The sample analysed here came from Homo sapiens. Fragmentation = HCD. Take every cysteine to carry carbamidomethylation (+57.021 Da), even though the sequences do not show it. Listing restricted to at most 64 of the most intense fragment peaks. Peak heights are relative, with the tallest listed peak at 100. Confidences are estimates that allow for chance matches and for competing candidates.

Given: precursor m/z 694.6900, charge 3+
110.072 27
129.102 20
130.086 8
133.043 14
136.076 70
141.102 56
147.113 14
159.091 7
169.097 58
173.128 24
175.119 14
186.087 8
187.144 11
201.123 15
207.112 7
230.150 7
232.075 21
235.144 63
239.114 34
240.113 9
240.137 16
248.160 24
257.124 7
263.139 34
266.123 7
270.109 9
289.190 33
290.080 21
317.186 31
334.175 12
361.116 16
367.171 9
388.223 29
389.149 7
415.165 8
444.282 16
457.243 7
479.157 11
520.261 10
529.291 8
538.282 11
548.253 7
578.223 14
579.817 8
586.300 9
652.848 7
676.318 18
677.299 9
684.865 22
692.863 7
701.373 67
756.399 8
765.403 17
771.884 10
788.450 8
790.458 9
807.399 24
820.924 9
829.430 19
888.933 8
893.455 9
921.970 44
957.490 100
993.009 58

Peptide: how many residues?
The peptide has 20 residues.

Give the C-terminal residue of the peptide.
Arginine, written R.

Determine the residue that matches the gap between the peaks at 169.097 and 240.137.
The distance between the peaks is 71.040, which fits the residue mass of alanine (A), 71.037.

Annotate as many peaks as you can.
y1 175.119 | y12++ 652.848 | y13++ 701.373 | y14++ 765.403 | y15++ 829.430 | y16++ 893.455 | y17++ 921.970 | y18++ 957.490 | y19++ 993.009 | b2 169.097 | b3 240.137 | y13-NH3++ 692.863 | y14-H2O++ 756.399 | y15-NH3++ 820.924 | a2 141.102 | int. AGQ 257.124 | W immonium 159.091

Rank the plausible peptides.
PAAGQQQPPREPPAAPGAWR
Confidence in the match: 0.99

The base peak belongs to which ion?
The m/z 957.490 peak is y18++, meaning the last 18 residues (AGQQQPPREPPAAPGAWR), charge 2+.

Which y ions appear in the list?
y1, y12, y13, y14, y15, y16, y17, y18 and y19.

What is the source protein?
Protein-lysine 6-oxidase (LOX, P28300), residues 24 to 43.

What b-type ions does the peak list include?
b2 and b3.